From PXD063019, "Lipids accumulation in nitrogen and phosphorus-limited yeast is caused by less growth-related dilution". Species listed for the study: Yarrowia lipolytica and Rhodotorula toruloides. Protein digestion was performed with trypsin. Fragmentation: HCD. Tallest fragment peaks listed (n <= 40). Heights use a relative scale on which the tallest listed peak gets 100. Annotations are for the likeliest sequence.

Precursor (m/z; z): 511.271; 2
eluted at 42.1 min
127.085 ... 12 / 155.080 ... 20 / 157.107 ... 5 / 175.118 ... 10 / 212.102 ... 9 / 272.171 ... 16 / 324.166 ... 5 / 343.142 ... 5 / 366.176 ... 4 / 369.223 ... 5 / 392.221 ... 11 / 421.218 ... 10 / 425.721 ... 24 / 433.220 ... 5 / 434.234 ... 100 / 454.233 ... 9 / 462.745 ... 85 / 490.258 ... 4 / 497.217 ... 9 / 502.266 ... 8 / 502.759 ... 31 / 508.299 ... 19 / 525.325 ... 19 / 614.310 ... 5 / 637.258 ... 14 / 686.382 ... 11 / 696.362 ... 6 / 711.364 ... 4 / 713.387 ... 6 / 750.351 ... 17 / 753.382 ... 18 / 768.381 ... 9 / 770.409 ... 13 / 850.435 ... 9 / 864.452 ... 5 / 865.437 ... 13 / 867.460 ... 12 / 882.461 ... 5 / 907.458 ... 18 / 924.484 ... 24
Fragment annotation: y1 175.118, y2 272.171, y4 525.325, y6 713.387, y7 770.409, y8 867.460, y8 2+ 434.234, y9 924.484, y9 2+ 462.745, b2 155.080, b5 366.176, b6 497.217, y1-H2O 157.107, y4-NH3 508.299, y6-NH3 696.362, y7-NH3 753.382, y8-NH3 850.435, y8-NH3 2+ 425.721, y9-NH3 907.458, y9-NH3 2+ 454.233, a2 127.085, p-H2O 2+ 502.266, p-NH3 2+ 502.759, internal-GPG 212.102, internal-PGGM 343.142
Proposed peptides:
1) PGPGGMPRPR, 99%
Mods: none | Backbone bonds with an ion: 8 of 9 | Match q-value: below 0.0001 | Measured neutral mass: 1020.527 Da | Specificity: one end was not made by the enzyme